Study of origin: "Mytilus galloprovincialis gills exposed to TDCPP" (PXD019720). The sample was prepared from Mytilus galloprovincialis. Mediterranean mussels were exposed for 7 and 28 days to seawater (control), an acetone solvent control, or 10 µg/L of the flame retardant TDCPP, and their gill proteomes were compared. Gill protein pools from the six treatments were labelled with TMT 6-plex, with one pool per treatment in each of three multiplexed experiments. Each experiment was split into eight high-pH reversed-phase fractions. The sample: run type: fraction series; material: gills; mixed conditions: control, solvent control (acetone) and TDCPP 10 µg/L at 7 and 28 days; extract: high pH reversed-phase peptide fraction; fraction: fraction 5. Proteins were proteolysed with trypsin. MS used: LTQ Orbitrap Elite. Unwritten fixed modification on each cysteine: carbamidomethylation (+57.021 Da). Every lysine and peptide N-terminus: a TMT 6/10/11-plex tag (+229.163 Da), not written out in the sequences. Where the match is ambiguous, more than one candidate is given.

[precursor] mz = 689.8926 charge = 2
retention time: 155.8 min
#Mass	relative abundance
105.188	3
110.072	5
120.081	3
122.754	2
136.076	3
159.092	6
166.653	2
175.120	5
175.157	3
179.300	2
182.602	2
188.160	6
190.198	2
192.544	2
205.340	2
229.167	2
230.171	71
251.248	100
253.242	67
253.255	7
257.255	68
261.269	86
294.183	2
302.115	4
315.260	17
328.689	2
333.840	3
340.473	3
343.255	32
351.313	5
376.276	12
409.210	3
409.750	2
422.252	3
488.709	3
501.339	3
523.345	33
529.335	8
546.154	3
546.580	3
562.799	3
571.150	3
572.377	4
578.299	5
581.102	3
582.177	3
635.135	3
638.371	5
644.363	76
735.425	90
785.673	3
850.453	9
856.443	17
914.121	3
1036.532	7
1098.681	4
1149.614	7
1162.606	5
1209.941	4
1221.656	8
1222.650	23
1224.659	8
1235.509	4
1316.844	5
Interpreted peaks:
- 376.28: y1
- 523.35: y2
- 638.37: y3
- 735.43: y4
- 850.45: y5
- 1036.53: y6
- 343.26: b1
- 529.34: b2
- 644.36: b3
- 856.44: b5
- 315.26: a1
- 501.34: a2
- 120.08: imm. F
- 159.09: imm. W
- 230.17: tag ion
Best match: LWDPDFK
Confidence in the match: 99%
PTMs: only the fixed ones | Formula: C61[13C]8H101N11[15N]2O16 | Error: +0.6 ppm | Share of listed intensity explained: 44% | Cleavages seen: 6 of 6 | Protein match: Echinoderm microtubule-associated protein-like 6 (MGAL_10B049191, A0A8B6BJR3) | Protein positions: 142-148 | Measured neutral mass: 1377.771 Da